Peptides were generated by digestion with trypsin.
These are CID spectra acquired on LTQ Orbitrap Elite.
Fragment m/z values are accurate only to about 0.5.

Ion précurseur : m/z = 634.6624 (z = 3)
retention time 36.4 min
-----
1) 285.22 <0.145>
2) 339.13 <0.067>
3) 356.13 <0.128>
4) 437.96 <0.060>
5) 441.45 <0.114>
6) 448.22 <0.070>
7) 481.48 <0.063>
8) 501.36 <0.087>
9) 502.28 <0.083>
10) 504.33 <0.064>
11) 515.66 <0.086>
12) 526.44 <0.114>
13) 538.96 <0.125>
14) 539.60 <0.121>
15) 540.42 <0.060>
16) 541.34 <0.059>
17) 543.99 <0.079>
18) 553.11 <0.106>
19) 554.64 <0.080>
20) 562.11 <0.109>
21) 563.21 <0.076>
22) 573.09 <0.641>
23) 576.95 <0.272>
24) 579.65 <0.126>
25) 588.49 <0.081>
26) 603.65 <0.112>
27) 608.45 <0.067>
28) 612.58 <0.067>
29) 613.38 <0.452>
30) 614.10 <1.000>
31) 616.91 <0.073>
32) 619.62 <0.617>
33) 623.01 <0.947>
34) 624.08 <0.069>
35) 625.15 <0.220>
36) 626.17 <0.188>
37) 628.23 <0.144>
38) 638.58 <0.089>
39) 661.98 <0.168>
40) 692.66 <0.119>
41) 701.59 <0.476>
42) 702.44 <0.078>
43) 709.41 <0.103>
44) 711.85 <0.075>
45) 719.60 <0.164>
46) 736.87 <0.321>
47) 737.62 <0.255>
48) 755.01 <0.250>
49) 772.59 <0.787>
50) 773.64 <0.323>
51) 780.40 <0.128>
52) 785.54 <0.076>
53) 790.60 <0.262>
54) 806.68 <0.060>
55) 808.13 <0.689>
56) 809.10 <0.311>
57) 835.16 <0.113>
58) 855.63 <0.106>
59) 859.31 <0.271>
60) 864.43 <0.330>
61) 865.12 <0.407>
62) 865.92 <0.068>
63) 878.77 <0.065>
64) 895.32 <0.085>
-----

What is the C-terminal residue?
Arginine (R).

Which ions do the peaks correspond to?
y4 501.36 | y6 709.41 | y7 780.40 | y8^2+ 441.45 | y12^2+ 661.98 | y13^2+ 719.60 | y14^2+ 755.01 | y15^2+ 790.60 | y16^2+ 859.31 | y16^3+ 573.09 | b14^2+ 701.59 | b17^2+ 864.43 | b5-NH3 448.22 | b12-H2O^2+ 588.49 | b17-H2O^2+ 855.63 | b11^2+ or b6-H2O 562.11

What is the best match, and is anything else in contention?
QGHAADLQAETAAHNIVR
P(correct): 99%